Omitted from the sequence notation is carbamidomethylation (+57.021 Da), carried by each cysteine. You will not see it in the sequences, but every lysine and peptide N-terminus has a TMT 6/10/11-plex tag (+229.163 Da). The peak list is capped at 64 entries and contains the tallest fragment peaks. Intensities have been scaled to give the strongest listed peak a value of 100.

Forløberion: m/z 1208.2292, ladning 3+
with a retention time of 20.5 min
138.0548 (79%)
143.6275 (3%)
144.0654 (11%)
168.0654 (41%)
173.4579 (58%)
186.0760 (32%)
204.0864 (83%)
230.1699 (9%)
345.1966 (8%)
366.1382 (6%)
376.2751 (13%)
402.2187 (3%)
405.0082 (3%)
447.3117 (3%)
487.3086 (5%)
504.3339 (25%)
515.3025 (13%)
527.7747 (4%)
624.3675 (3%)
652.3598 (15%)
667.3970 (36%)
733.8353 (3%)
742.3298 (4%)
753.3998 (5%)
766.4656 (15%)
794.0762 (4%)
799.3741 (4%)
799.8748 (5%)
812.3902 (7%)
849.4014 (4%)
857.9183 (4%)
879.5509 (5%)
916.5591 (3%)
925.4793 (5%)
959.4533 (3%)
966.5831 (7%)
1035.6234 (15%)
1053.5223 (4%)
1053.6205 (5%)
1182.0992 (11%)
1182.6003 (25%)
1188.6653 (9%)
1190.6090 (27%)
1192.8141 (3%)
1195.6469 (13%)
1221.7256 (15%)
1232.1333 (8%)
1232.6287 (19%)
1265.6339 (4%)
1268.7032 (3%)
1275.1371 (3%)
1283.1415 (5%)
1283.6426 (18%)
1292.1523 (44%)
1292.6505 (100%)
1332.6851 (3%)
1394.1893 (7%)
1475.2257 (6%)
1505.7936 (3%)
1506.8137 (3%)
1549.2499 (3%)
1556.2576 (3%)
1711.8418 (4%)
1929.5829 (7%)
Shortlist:
1) DGIHCLQCNSSLVYGAK plus an N-glycan near 1241 Da; its composition is open, taking the precursor as the M+1 isotope peak | 0.90
Fragment ions: HexNAc fragment at 138.0548 | HexNAc fragment at 144.0654 | HexNAc-2H2O at 168.0654 | HexNAc-H2O at 186.0760 | HexNAc at 204.0864 | tag ion at 230.1699 | b1 at 345.1966 | HexHexNAc at 366.1382 | y1 at 376.2751 | b2 at 402.2187 | y2 at 447.3117 | a3 at 487.3086 | y3 at 504.3339 | b3 at 515.3025 | a4 at 624.3675 | b4 at 652.3598 | y4 at 667.3970 | b11-H2O++ at 742.3298 | y5 at 766.4656 | Y0+++ at 794.0762 | b12-NH3++ at 799.3741 | b12-NH3++ 13C at 799.8748 | b5 at 812.3902 | y6 at 879.5509 | b6 at 925.4793 | y7 at 966.5831 | b7 at 1053.5223 | y8 at 1053.6205 | Y0++ at 1190.6090 | Y1++ at 1292.1523 | Y1++ 13C at 1292.6505 | y13-NH3 at 1711.8418

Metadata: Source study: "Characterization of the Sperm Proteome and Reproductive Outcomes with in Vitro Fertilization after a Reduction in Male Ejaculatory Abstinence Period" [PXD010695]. The sample under study is from Homo sapiens. Sample conditions: material: sperm from semen; clinical group: normal. Proteins were digested with trypsin. Instrument: Orbitrap Fusion, HCD.